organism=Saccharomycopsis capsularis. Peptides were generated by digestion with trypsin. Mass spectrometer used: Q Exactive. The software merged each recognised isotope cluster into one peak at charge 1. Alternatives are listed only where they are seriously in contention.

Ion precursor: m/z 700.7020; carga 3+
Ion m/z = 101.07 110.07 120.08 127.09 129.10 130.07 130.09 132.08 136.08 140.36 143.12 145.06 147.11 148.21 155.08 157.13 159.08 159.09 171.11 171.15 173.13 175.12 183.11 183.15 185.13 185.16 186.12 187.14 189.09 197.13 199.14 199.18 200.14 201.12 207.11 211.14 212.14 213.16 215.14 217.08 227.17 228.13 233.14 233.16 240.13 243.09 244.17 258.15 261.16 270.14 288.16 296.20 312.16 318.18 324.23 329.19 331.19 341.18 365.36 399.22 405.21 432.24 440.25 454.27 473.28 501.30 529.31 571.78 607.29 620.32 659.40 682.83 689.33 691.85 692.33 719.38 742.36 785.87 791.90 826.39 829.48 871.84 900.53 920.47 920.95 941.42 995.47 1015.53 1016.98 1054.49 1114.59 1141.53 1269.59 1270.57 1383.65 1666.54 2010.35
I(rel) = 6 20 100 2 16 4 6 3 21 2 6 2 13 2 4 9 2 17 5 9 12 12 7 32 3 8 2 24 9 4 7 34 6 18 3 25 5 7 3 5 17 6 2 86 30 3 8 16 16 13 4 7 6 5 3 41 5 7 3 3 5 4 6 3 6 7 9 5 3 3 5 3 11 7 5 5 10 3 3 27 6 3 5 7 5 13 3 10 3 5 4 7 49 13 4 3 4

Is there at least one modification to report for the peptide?
Yes, the peptide has carbamidomethylation on C15.

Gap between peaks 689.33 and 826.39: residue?
The match is histidine (H): gap 137.06, residue mass 137.06.

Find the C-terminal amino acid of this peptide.
The residue is arginine (R).

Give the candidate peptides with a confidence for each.
FIGSLVTIGASLDHC(cam)SLPGR [99%]

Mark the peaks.
110.07	Imm-H
120.08	Imm-F
127.09	int(PG-CO)
143.12	int(IG-CO)
145.06	int(GS)
155.08	int(PG)
159.08	int(AS)
171.11	int(IG)
173.13	int(SL-CO)
175.12	y1
183.11	int(SL-H2O)
183.15	int(LP-CO)
185.16	int(LV-CO)
187.14	int(TI-CO)
197.13	int(TI-H2O)
201.12	int(SL)
211.14	int(LP)
213.16	int(LV)
215.14	int(TI)
233.16	a2
240.13	int(IGS-H2O)
258.15	int(IGS)
261.16	b2
312.16	y3-NH3
318.18	b3
329.19	y3
405.21	b4
529.31	y5
682.83	y13-H2O(2+)
689.33	y6
691.85	y13(2+)
742.36	y14(2+)
791.90	y15(2+)
826.39	y7
920.47	y18(2+)
941.42	y8
1054.49	y9
1141.53	y10
1269.59	y12

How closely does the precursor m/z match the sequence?
Computed m/z 700.7017, giving +0.4 ppm error.

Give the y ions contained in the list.
y1, y3, y5, y6, y7, y8, y9, y10, y12, y13, y14, y15 and y18.

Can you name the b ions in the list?
b2, b3 and b4.